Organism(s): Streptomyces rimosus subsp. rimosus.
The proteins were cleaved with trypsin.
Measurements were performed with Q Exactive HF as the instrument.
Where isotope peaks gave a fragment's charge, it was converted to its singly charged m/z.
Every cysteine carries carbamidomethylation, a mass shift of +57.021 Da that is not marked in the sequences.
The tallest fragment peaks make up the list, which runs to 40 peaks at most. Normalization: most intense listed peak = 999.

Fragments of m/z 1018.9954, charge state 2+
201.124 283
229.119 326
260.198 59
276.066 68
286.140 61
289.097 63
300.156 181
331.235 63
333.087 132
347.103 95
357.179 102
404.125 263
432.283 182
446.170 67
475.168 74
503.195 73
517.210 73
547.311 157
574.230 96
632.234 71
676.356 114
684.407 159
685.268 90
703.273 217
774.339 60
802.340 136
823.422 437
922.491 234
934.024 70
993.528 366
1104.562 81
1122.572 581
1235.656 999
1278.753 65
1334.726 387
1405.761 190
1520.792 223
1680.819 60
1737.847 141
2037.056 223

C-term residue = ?
K, lysine.

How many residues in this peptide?
19 residues in total.

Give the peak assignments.
a2+: 201.124
b2+: 229.119
y2+: 260.198
int(CD): 276.066
int(DAV): 286.140
int(AGC): 289.097
b3+: 300.156
y3+: 331.235
int(GCD): 333.087
int(CDA): 347.103
b4+: 357.179
int(AGCD): 404.125
y4+: 432.283
int(CDAV): 446.170
b5+: 517.210
y5+: 547.311
b6+: 632.234
y6+: 676.356
b7-H2O+: 685.268
b7+: 703.273
b8+: 802.340
y7+: 823.422
y8+: 922.491
y9+: 993.528
y10-H2O+: 1104.562
y10+: 1122.572
y11+: 1235.656
y12+: 1334.726
y13+: 1405.761
y14+: 1520.792
y15+: 1680.819
y16+: 1737.847

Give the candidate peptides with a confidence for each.
- DLAGCDAVIEAVFEDTALK, probability 0.99

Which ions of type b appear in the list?
b2, b3, b4, b5, b6, b7 and b8.

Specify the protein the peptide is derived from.
Fatty acid oxidation complex subunit alpha (fadJ1, A0ABY3YWH7), residues 396 to 414.

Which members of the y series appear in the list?
y2, y3, y4, y5, y6, y7, y8, y9, y10, y11, y12, y13, y14, y15 and y16.